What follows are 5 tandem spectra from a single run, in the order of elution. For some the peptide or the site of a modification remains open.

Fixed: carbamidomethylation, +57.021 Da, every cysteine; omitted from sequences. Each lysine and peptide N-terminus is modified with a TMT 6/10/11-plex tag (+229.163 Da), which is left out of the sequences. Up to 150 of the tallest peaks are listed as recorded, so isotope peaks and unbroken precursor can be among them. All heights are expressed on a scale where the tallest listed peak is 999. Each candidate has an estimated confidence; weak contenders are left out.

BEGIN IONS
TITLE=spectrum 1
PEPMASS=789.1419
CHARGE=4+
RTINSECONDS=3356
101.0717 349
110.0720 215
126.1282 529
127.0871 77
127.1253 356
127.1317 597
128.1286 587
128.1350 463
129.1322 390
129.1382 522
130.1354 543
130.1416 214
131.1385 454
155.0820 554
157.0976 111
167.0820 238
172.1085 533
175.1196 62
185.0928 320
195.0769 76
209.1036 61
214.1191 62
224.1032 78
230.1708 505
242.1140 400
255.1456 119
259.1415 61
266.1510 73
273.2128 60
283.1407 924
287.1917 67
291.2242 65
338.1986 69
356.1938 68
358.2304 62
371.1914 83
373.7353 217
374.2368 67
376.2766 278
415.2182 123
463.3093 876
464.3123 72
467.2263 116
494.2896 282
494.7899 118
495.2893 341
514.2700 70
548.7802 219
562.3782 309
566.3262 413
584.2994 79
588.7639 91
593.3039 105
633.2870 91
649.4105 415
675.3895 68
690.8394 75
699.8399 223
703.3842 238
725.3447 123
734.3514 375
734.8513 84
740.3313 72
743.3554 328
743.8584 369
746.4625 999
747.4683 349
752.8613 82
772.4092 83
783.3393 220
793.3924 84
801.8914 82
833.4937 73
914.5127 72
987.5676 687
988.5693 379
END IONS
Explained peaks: 376.28: y1 +K; 463.31: y2 +S; 562.38: y3 +V; 649.41: y4 +S; 746.46: y5 +P; 373.74: y5^2; 833.49: y6 +S; 987.57: y8 +PG; 494.29: y8^2; 699.84: y27^4; 287.19: b1 +G; 358.23: b2 +A; 495.29: b3 +H; 566.33: b4 +A; 703.38: b5 +H; 772.41: b6-H3PO4; 415.22: b7-H3PO4^2; 514.27: b9-H3PO4^2; 593.30: b11-H3PO4^2; 633.29: b11-H2O^2; 801.89: b16-H3PO4^2; 675.39: a5; 127.09: int. GP-CO; 155.08: int. GP; 157.10: int. PS-CO; 167.08: int. PS-H2O; 185.09: int. PS; 209.10: int. AH; 224.10: int. SPG-H2O; 242.11: int. SPG; 283.14: int. PGQ; 371.19: int. SSVP; 467.23: int. PSPGQ; 101.07: imm Q; 110.07: imm H; 230.17: intact tag; 126.13: tag reporter; 127.13: tag reporter; 127.13: tag reporter; 128.13: tag reporter; 128.14: tag reporter; 129.13: tag reporter; 129.14: tag reporter; 130.14: tag reporter; 130.14: tag reporter; 131.14: tag reporter; 374.24: y5^2+i; 464.31: y2+i; 494.79: y8^2+i; 747.47: y5+i; 988.57: y8+i
Top hit: GAHAHS[Phospho]GPTSAGSSSVPSPGQPGSPSVSK [strong]
Mods: phosphorylation on S6
Neutral mass: 3152.538 Da

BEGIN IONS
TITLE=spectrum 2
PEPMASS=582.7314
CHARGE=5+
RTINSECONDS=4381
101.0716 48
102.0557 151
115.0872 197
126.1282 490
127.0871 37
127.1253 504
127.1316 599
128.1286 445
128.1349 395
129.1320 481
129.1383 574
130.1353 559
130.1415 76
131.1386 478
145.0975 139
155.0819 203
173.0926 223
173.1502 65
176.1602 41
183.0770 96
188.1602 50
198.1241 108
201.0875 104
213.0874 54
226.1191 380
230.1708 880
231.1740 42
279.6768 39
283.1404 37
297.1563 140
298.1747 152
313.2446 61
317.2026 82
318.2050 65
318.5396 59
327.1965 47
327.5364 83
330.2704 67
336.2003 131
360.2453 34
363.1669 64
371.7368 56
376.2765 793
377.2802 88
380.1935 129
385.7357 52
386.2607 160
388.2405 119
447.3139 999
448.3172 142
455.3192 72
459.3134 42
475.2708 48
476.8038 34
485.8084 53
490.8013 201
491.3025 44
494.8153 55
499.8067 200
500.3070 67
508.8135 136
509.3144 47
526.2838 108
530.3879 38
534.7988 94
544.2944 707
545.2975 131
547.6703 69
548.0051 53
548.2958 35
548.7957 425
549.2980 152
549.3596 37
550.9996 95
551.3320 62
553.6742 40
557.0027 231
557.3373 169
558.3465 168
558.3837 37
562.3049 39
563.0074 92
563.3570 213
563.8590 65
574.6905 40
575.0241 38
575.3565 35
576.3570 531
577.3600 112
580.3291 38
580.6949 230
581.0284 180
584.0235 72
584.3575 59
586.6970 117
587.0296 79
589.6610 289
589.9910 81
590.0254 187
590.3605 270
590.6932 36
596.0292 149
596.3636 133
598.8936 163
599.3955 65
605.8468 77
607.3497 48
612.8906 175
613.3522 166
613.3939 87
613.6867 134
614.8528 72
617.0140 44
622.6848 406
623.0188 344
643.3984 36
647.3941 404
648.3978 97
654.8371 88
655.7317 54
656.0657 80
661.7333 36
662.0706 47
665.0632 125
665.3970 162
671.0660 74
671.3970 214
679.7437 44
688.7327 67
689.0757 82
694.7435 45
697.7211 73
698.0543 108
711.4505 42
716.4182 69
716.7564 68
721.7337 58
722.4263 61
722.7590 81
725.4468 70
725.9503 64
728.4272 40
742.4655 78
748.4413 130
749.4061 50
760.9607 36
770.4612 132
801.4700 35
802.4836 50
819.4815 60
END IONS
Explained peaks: 376.28: y1 +K; 447.31: y2 +A; 576.36: y3 +E; 647.39: y4 +A; 748.44: y5 +T; 819.48: y6 +A; 317.20: b1 +S; 388.24: b2 +A; 475.27: b3 +S; 548.80: b6^2 +S[Phospho]PK; 654.84: b8^2 +PD; 589.66: b10^3 +TK; 622.68: b11^3 +V; 697.72: b13^3 +PQ; 558.35: y3-H2O; 279.68: y3-H2O^2; 801.47: y6-H2O; 544.29: b4-H3PO4; 499.81: b6-H3PO4^2; 605.85: b8-H3PO4^2; 360.25: a2; 297.16: int. PQA; 558.38: int. TKV; 671.40: int. KPDT; 770.46: int. PDTKV; 101.07: imm Q; 102.06: imm E; 230.17: intact tag; 126.13: tag reporter; 127.13: tag reporter; 127.13: tag reporter; 128.13: tag reporter; 128.13: tag reporter; 129.13: tag reporter; 129.14: tag reporter; 130.14: tag reporter; 130.14: tag reporter; 131.14: tag reporter; 231.17: intact tag+i; 377.28: y1+i; 448.32: y2+i; 500.31: b6-H3PO4^2+i; 545.30: b4-H3PO4+i; 549.30: b6^2+i; 577.36: y3+i; 589.99: b10^3+i; 623.02: b11^3+i; 648.40: y4+i; 698.05: b13^3+i
Top hit: SASS[Phospho]PKPDTKVPQATAEAK [strong]
Mods: phosphorylation on S4
Neutral mass: 2908.621 Da

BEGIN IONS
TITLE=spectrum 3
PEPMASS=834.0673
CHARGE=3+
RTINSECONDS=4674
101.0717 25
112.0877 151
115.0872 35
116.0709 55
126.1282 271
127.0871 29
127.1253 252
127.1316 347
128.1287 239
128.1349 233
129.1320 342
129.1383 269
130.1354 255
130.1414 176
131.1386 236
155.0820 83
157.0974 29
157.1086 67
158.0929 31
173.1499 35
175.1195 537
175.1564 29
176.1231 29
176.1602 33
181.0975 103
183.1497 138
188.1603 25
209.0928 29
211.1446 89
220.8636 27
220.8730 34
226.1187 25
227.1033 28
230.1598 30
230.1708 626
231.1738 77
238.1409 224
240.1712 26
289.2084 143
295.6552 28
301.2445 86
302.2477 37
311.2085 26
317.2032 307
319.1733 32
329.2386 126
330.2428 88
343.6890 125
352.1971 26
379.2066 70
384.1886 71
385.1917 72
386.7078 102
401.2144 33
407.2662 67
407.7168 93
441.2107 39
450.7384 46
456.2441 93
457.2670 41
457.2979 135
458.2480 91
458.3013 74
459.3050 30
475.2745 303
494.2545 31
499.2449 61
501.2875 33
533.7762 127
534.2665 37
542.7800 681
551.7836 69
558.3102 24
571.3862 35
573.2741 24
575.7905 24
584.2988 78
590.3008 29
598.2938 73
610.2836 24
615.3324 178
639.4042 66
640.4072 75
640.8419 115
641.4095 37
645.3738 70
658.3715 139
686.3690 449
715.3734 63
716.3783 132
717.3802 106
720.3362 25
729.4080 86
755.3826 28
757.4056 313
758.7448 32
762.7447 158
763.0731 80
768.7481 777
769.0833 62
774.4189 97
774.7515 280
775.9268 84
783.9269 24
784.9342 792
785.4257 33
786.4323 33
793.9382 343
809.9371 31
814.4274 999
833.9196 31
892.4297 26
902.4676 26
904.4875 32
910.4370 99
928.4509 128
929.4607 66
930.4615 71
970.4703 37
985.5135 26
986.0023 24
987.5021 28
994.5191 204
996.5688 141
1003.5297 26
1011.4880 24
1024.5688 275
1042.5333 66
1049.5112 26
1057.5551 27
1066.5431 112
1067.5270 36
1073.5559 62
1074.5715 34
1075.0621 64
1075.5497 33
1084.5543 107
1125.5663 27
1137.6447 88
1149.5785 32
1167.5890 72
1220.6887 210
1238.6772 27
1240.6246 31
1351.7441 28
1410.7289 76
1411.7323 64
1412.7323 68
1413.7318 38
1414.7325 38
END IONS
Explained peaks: 175.12: y1 +R; 475.27: y4 +GSR; 238.14: y4^2; 590.30: y5 +D; 295.66: y5^2; 352.20: y6^2 +L; 317.20: b1 +S; 501.29: b3 +PS; 558.31: b4 +G; 615.33: b5 +G; 686.37: b6 +A; 757.41: b7 +A; 814.43: b8 +G; 1024.57: b10 +PL; 1137.64: b11 +L; 157.11: y1-H2O; 158.09: y1-NH3; 457.27: y4-H2O; 458.25: y4-NH3; 573.27: y5-NH3; 386.71: y7-H3PO4^2; 450.74: y8-H3PO4^2; 987.50: y9-H3PO4; 494.25: y9-H3PO4^2; 1084.55: y10-H3PO4; 542.78: y10-H3PO4^2; 1220.69: b12-H3PO4; 289.21: a1; 658.37: a6; 729.41: a7; 786.43: a8; 996.57: a10; 127.09: int. GP-CO; 155.08: int. GP; 183.15: int. PL-CO; 211.14: int. PL; 226.12: int. AGP; 441.21: int. PSGGAA; 101.07: imm Q; 112.09: imm R-NH3; 230.17: intact tag; 126.13: tag reporter; 127.13: tag reporter; 127.13: tag reporter; 128.13: tag reporter; 128.13: tag reporter; 129.13: tag reporter; 129.14: tag reporter; 130.14: tag reporter; 130.14: tag reporter; 131.14: tag reporter; 176.12: y1+i; 231.17: intact tag+i
Top hit: SPSGGAAGPLLT[Phospho]PSQS[Phospho]LDGSRR [strong]
Mods: phosphorylation on T12 and phosphorylation on S16
Neutral mass: 2499.180 Da

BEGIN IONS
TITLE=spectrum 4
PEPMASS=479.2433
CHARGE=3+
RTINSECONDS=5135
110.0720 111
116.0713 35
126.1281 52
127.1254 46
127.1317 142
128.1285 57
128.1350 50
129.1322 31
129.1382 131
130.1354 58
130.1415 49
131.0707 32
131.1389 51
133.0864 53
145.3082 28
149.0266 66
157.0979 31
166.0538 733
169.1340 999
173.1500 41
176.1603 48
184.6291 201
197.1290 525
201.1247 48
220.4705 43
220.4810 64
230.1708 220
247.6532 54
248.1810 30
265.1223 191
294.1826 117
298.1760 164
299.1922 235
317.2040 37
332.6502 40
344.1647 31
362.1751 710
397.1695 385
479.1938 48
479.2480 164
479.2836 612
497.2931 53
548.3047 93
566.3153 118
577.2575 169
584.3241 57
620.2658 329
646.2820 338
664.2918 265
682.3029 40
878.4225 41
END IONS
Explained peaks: 166.05: y1 +M[Oxidation]; 265.12: y2 +V; 362.18: y3 +P; 397.17: b1 +S[Phospho]; 682.30: b4 +PTS; 878.42: b6 +PV; 201.12: y2-CH4SO; 298.18: y3-CH4SO; 344.16: y3-H2O; 497.29: b3-H3PO4; 577.26: b3-H2O; 584.32: b4-H3PO4; 664.29: b4-H2O; 294.18: int. PVP; 230.17: intact tag; 126.13: tag reporter; 127.13: tag reporter; 127.13: tag reporter; 128.13: tag reporter; 128.14: tag reporter; 129.13: tag reporter; 129.14: tag reporter; 130.14: tag reporter; 130.14: tag reporter; 131.14: tag reporter
Top hit: S[Phospho]PTSPVPVPVM[Oxidation] [strong]
Mods: phosphorylation on S1 and oxidation on M11
Neutral mass: 1434.708 Da

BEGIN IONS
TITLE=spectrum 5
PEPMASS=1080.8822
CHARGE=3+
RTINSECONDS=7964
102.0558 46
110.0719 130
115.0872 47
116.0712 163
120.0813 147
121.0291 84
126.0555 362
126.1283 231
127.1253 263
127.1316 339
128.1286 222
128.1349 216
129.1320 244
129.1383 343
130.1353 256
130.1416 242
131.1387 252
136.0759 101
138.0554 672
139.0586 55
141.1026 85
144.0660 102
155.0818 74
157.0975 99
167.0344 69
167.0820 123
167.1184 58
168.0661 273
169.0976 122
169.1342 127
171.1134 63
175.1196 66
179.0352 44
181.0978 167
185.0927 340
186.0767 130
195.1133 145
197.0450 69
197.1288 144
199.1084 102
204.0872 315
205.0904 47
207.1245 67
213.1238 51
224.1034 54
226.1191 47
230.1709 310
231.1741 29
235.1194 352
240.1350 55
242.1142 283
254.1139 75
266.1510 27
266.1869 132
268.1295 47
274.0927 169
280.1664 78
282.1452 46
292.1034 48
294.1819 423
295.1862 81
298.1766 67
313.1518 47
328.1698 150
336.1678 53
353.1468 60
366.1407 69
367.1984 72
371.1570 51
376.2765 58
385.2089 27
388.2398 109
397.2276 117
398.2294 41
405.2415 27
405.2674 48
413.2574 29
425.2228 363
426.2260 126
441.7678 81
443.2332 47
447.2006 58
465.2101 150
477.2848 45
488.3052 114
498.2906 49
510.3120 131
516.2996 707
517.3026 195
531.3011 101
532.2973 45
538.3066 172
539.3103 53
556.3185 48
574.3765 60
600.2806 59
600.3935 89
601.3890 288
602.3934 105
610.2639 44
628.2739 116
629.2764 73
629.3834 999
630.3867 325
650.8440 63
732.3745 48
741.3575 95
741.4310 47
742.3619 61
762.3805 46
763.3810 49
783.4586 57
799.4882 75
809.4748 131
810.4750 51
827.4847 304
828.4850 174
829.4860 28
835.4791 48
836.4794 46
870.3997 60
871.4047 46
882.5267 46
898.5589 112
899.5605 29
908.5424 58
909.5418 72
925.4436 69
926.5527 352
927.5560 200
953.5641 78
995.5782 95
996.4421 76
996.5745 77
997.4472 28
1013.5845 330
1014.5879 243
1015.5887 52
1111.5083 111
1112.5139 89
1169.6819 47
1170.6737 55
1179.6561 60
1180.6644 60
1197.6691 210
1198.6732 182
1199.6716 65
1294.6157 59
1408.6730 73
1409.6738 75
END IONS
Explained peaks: 116.07: y1 +P; 388.24: b2 +GT; 516.30: b3 +Q; 629.38: b4 +L; 827.48: b6 +PT; 926.55: b7 +V; 1013.58: b8 +S; 1197.67: b10 +PS; 185.09: y2-H3PO4; 242.11: y3-H3PO4; 371.16: y4-H3PO4; 1111.51: y10-H3PO4; 1408.67: y13-H3PO4; 498.29: b3-H2O; 809.47: b6-H2O; 908.54: b7-H2O; 995.58: b8-H2O; 1179.66: b10-H2O; 488.31: a3; 601.39: a4; 799.49: a6; 898.56: a7; 1169.68: a10; 280.17: int. PTV-H2O; 282.15: int. PSP; 294.18: int. PPV; 298.18: int. PTV; 328.17: int. PVM; 336.17: int. PHT; 385.21: int. PTVS; 425.22: int. PPVM; 443.23: int. MIPT; 465.21: int. PHTE; 538.31: int. PPVMI; 628.27: int. PHTEY; 741.36: int. PHTEYI; 102.06: imm E; 110.07: imm H; 136.08: imm Y; 230.17: intact tag; 126.13: tag reporter; 127.13: tag reporter; 127.13: tag reporter; 128.13: tag reporter; 128.13: tag reporter; 129.13: tag reporter; 129.14: tag reporter; 130.14: tag reporter; 130.14: tag reporter; 131.14: tag reporter; 231.17: intact tag+i; 295.19: int. PPV+i; 426.23: int. PPVM+i; 517.30: b3+i; 539.31: int. PPVMI+i; 602.39: a4+i; 629.28: int. PHTEY+i; 630.39: b4+i; 742.36: int. PHTEYI+i; 810.48: b6-H2O+i; 828.49: b6+i; 829.49: b6+2i; 899.56: a7+i; 927.56: b7+i; 996.57: b8-H2O+i; 1014.59: b8+i; 1015.59: b8+2i; 1112.51: y10-H3PO4+i; 1180.66: b10-H2O+i; 1198.67: b10+i; 1199.67: b10+2i; 1409.67: y13-H3PO4+i
Top hit: GTQLPTVSPSPPVMIPTVPHTEYIEGS[Phospho]P [weak]; else GTQLPTVSPSPPVMIPTVPHT[Phospho]EYIEGSP [very weak]; else GTQLPTVSPSPPVMIPT[Phospho]VPHTEYIEGSP [very weak]; else GTQLPTVSPS[Phospho]PPVMIPTVPHTEYIEGSP [very weak]
Neutral mass: 3239.625 Da

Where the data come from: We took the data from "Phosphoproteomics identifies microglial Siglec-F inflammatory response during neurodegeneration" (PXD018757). The sample was obtained from Mus musculus. Proteins were subjected to digestion with trypsin. Precursors were fragmented using HCD.